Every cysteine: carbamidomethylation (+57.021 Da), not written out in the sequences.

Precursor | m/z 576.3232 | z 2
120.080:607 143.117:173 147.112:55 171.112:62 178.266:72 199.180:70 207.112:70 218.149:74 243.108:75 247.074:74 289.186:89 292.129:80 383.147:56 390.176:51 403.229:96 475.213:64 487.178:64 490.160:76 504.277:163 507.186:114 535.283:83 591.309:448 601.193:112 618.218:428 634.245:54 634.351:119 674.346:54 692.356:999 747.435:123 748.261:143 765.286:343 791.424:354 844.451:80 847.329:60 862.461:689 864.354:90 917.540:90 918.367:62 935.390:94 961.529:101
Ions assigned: 207.112 -> a2, 292.129 -> b3, 535.283 -> y5, 634.351 -> y6, 747.435 -> y7, 917.540 -> y9
Candidate sequences:
#1 AYGLLVATTSR [90%]
PTMs: none; Calculated mass: 1150.6346 Da; Matched intensity: 8%; Source protein: Neurexin-3 (NRXN3, A0A096NSA8); Location: 716-726; Residues the ladder does not order: A1-Y2, A7-R11

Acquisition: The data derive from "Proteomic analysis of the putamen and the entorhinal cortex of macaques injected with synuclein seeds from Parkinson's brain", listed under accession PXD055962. Sample conditions: organism: Papio (baboon). The proteins underwent trypsin digestion. The peptide ions were fragmented by HCD; the mass spectrometer was Orbitrap Fusion Lumos.